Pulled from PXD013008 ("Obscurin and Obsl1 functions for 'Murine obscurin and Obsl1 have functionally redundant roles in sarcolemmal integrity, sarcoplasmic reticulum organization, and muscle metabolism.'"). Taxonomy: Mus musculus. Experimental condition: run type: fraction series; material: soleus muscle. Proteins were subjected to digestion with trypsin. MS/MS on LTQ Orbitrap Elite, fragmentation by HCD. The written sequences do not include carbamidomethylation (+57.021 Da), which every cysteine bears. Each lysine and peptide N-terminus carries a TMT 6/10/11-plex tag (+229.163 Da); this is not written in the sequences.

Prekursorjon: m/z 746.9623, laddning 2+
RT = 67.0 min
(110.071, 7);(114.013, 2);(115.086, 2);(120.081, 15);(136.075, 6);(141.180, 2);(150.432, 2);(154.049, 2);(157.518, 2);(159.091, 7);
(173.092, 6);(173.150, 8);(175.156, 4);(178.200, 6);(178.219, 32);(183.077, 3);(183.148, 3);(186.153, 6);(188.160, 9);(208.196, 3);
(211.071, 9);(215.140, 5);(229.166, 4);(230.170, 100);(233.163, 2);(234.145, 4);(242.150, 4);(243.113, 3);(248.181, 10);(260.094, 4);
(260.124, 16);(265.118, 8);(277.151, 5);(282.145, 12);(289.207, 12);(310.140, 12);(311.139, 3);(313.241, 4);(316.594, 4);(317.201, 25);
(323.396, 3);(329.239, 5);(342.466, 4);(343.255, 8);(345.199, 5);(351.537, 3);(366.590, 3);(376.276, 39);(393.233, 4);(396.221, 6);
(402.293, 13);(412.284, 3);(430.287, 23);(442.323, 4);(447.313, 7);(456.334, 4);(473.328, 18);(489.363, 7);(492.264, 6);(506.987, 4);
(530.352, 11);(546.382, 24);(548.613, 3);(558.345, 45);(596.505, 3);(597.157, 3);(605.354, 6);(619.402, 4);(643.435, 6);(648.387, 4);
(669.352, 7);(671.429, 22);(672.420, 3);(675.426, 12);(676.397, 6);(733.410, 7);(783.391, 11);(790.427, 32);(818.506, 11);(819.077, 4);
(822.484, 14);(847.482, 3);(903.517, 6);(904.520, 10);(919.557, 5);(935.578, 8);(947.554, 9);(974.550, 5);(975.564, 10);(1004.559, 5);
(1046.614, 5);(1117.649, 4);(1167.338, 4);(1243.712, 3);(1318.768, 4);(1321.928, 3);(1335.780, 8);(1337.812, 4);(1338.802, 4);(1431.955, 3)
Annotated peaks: y1 +K (376.276); y2 +L (489.363); y3 +G (546.382); y4 +E (675.426); y6 +LF (935.578); b1 +S (317.201); b2 +L (430.287); b3 +Q (558.345); b4 +L (671.429); b5 +F (818.506); b7 +EG (1004.559); b8 +L (1117.649); y7-NH3 (1046.614); a1 (289.207); a2 (402.293); a3 (530.352); a4 (643.435); imm F (120.081); cleaved tag (230.170)
Leading candidate: SLQLFEGLK
Probability: 0.99
Other possibilities: none in contention
PTMs: only the fixed ones
Chemical formula: C64[13C]8H119N13[15N]2O18
Calculated mass: 1491.9067 Da
Mass error: +2.3 ppm
Share of listed intensity explained: 44%
Bond coverage: 8 of 8
Peptide ends: one end was not made by the enzyme
Order not shown by the fragments: none